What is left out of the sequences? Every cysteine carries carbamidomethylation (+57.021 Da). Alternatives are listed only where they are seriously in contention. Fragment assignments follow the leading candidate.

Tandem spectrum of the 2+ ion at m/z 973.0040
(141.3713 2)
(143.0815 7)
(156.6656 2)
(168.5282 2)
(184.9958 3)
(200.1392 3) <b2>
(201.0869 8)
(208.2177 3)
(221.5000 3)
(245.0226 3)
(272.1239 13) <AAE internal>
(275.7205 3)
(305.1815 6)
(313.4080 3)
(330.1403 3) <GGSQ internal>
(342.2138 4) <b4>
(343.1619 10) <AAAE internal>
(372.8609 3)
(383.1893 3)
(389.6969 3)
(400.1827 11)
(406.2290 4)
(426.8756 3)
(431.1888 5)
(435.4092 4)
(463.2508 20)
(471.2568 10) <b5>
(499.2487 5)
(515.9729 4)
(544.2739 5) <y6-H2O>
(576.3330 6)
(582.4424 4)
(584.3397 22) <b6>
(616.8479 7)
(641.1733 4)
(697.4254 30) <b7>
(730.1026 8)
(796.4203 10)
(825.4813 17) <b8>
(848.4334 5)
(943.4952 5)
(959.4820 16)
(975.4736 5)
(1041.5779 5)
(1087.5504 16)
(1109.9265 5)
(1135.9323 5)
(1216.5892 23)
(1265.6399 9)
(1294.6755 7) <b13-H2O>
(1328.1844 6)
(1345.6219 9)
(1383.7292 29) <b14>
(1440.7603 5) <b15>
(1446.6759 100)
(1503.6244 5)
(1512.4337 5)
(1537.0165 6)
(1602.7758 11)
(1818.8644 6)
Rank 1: KAAAELLQSQGSQAGGSQTL
Probability: 0.90
Modifications: none | Elemental formula: C80H137N25O31 | Theoretical neutral mass: 1943.9912 Da | Precursor error: +1.1 ppm | Matched intensity: 29% | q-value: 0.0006 | Source protein: Septin-6 (Septin6, Q9R1T4) | Position in protein: 400-419 | Precursor neutral mass: 1943.993 Da | Termini: one end was not made by the enzyme | Order not shown by the fragments: K1-A2, S9-A14, G16-L20

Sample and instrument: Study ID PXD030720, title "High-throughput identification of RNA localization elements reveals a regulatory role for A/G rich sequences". The sample comes from Mus musculus. Conditions of this sample: material: RNA pull-down eluate from differentiated neuronal cell lysate; extract: desthiobiotinylated RNA affinity purification. Digestion enzyme: trypsin. Instrument = Q Exactive HF. Where isotope peaks gave a fragment's charge, it was converted to its singly charged m/z.